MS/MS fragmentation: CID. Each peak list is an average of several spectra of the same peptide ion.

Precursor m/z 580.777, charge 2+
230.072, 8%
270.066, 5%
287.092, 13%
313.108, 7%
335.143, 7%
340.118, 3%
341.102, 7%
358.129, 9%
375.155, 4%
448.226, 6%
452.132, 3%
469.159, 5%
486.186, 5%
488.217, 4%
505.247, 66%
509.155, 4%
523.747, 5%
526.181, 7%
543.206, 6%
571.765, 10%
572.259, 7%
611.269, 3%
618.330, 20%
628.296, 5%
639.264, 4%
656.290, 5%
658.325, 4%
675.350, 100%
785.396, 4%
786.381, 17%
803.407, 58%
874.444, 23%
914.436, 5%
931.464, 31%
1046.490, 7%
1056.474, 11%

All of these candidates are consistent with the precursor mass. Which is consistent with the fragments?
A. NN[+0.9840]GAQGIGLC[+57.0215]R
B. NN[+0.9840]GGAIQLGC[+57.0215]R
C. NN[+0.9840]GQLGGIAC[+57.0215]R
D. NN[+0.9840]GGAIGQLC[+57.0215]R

A, peptide NN[+0.9840]GAQGIGLC[+57.0215]R. How many b and y ions match? 16 for A, 9 for B, 7 for C and 8 for D.

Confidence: 99%
Identified fragments: 335.143 -> y2; 448.226 -> y3; 505.247 -> y4; 618.330 -> y5; 675.350 -> y6; 803.407 -> y7; 874.444 -> y8; 931.464 -> y9; 1046.490 -> y10; 523.747 -> y10++; 230.072 -> b2; 287.092 -> b3; 358.129 -> b4; 486.186 -> b5; 543.206 -> b6; 656.290 -> b7; 488.217 -> y4-NH3; 658.325 -> y6-NH3; 786.381 -> y7-NH3; 914.436 -> y9-NH3; 270.066 -> b3-NH3; 340.118 -> b4-H2O; 341.102 -> b4-NH3; 469.159 -> b5-NH3; 526.181 -> b6-NH3; 639.264 -> b7-NH3; 628.296 -> a7; 571.765 -> precursor-H2O++; 572.259 -> precursor-NH3++